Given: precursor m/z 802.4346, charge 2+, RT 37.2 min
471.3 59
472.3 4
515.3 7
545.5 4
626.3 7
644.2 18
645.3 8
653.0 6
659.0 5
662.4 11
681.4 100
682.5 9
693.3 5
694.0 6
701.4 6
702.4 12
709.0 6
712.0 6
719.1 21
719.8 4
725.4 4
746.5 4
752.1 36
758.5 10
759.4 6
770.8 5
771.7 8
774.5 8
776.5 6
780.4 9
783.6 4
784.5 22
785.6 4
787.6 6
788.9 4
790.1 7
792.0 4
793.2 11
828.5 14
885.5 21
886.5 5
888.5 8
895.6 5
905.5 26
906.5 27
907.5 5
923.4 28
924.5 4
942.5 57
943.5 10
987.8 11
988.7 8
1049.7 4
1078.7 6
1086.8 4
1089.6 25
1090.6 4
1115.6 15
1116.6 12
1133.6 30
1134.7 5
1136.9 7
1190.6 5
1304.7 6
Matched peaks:
y7+ 681.4
y5+ 471.3
y10+ 942.5
b11+ 1133.6
b9+ 923.4
b9-NH3+ 906.5
b9-H2O+ 905.5
y11+ 1089.6
y9+ 885.5
b11-H2O+ 1115.6
y8+ 828.5
y14++ or b7-NH3+ 702.4
b6+ 662.4
y10+ iso1 943.5
b8-H2O+ 758.5
y7+ iso1 682.5
b5+ 515.3
y13++ 653.0
b8+ 776.5
y13+ 1304.7
b7-H2O+ 701.4
y12+ 1190.6
b9-NH3+ iso1 907.5
b11+ iso1 1134.7
y9+ iso1 886.5
y11+ iso1 1090.6
y5+ iso1 472.3
First choice: SLVNTFGGFPLPGAAR, very strong, 99%
Formula: C74H114N20O20
Theoretical neutral mass: 1602.8518 Da
Explained intensity: 63%
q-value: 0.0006
Source protein: Alpha/beta fold family hydrolase (cpo_2, A0A0E8UQN5)
Residues: 179-194
Order not shown by the fragments: S1-V3, P10-L11, P12-R16

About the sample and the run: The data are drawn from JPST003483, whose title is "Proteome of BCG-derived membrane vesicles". Sample source (organism): Mycobacterium tuberculosis variant bovis BCG. Recorded for this sample: strain: BCG; material: membrane vesicles; extract: SDS-PAGE in-gel tryptic digest. Cleavage enzyme: trypsin. Recorded on LTQ Orbitrap Velos Pro. Fragment masses are of low resolution, good to about 0.5 m/z.